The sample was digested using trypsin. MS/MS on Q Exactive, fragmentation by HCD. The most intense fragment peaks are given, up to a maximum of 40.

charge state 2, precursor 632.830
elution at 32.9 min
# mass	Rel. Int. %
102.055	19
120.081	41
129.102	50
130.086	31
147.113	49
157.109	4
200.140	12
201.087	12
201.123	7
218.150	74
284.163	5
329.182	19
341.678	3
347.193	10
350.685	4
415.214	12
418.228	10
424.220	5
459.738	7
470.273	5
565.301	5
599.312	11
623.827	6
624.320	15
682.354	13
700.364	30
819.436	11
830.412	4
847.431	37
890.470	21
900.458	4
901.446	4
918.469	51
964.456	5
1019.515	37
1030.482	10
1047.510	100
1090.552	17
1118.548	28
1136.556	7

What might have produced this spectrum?
RLAEETFAEAK - 0.99

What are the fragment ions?
1047.510: b9
218.150: y2
918.469: b8
129.102: y1-H2O
147.113: y1
120.081: immonium F
847.431: b7
1019.515: a9
130.086: y1-NH3
700.364: b6
1118.548: b10
890.470: a8
329.182: y3-H2O
102.055: immonium E
1090.552: y10-H2O
624.320: p-NH3++
682.354: b6-H2O
201.087: AE internal
415.214: b7-H2O++
200.140: y2-H2O
599.312: b5
819.436: a7
347.193: y3
1030.482: b9-NH3
418.228: y4
459.738: b8++
201.123: y2-NH3
623.827: p-H2O++
470.273: b4
424.220: b7++
565.301: y5
830.412: b7-NH3
900.458: b8-H2O
350.685: b6++
901.446: b8-NH3
341.678: b6-H2O++

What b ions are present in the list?
b4, b5, b6, b7, b8, b9 and b10.

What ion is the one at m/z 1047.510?
m/z 1047.510: b9, the first 9 residues (RLAEETFAE), charge 1+.